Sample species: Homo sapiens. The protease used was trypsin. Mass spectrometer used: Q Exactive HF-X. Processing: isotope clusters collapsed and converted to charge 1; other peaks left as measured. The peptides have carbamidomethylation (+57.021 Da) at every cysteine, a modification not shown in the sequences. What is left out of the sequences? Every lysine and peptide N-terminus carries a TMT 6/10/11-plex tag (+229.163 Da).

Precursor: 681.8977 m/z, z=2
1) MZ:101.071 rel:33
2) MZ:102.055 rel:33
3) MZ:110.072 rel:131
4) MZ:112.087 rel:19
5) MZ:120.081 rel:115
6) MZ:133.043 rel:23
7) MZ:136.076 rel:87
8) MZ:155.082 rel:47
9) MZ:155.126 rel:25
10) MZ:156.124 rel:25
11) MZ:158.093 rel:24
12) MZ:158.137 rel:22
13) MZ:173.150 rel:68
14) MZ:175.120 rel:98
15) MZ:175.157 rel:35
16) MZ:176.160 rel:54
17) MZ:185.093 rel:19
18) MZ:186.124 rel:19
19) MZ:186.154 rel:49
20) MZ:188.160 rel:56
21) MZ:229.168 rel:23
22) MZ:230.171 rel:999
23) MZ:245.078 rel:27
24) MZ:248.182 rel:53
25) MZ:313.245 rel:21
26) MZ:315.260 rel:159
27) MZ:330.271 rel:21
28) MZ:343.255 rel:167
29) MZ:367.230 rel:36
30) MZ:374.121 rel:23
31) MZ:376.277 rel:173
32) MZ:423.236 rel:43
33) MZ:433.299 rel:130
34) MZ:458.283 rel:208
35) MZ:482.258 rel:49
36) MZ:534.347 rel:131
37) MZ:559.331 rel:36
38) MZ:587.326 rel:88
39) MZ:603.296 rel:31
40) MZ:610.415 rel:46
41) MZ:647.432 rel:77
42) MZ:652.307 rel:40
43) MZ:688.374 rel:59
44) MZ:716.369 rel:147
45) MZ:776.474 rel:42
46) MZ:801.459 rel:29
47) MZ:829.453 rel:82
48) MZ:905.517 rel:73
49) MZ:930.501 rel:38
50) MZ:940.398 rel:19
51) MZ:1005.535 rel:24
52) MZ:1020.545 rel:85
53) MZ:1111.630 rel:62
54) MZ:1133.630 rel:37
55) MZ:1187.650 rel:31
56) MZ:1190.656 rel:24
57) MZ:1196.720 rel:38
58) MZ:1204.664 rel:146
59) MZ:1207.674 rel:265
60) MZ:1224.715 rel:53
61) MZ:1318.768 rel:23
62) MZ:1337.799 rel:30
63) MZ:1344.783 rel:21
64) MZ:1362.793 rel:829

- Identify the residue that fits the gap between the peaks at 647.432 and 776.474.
  The step is 129.042; glutamate (E) has residue mass 129.043 and matches it.

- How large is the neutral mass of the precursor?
  The m/z less the proton mass (1.00728), all multiplied by 2, is 1361.781 Da.

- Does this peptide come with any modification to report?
  No, none.

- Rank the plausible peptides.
  * IDEELTGK (prob. 0.99)

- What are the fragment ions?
  y1 at 376.28, y2 at 433.30, y3 at 534.35, y4 at 647.43, y5 at 776.47, y6 at 905.52, y7 at 1020.55, b1 at 343.26, b2 at 458.28, b3 at 587.33, b4 at 716.37, b5 at 829.45, b6 at 930.50, a1 at 315.26, a3 at 559.33, a4 at 688.37, a5 at 801.46, precursor at 1362.79, internal DEE at 374.12, imm E at 102.06, cleaved tag at 230.17

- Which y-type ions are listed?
  y1, y2, y3, y4, y5, y6 and y7.

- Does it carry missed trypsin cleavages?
  The peptide contains none.

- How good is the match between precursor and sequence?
  The computed m/z is 681.8977; the error is therefore 0.0 ppm.

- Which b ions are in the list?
  b1, b2, b3, b4, b5 and b6.